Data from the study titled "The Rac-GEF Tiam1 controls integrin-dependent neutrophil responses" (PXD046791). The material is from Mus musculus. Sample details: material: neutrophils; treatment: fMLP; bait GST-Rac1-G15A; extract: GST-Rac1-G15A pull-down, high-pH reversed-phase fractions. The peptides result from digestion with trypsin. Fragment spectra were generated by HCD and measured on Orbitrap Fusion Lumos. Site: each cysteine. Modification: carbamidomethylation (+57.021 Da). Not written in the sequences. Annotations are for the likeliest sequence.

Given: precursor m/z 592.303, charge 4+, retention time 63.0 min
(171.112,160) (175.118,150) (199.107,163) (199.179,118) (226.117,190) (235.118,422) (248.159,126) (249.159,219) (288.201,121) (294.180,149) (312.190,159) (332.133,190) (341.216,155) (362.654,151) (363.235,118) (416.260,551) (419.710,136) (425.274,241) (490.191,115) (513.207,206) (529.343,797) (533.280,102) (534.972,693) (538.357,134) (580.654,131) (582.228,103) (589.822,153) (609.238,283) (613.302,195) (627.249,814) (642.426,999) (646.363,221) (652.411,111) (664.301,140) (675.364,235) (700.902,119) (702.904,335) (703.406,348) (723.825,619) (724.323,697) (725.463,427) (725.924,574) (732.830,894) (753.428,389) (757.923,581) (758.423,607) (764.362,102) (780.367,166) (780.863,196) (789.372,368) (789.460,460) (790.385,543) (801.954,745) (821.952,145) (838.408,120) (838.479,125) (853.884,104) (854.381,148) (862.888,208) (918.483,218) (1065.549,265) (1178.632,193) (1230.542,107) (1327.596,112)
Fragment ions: y5 (642.426) | b12++ (732.830) | b5 (627.249) | y4 (529.343) | b12-NH3++ (724.323) | b12-H2O++ (723.825) | y12++ isotope (758.423) | y12++ (757.923) | y12-CH4SO++ (725.924) | y3 (416.260) | y6 (789.460) | y6-CH4SO (725.463) | b2 (235.118) | b13++ (789.372) | b5-H2O (609.238) | b14++ (862.888) | b4 (513.207) | b13-NH3++ (780.863) | b3-H2O (332.133) | internal-PQ (226.117) | b13-H2O++ (780.367) | b6++ (362.654) | y1 (175.118) | b14-NH3++ (854.381) | y13++ (821.952) | y14+++ (580.654) | y2 (288.201) | y11++ (700.902) | internal-PDYN (490.191) | b14-H2O++ (853.884)
Top hit: HPDYNPQNIRNDIM(ox)LLQLR - secure
Formula: C102H164N32O31S | Monoisotopic mass: 2365.1961 Da | Bonds covered: 13 of 18 | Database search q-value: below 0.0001 | Protein: Cathepsin G (Ctsg, P28293) | Protein positions: 97-115 | Observed mass: 2365.183 Da | Order taken from the database: H1-P2, D3-Y4, I9-D12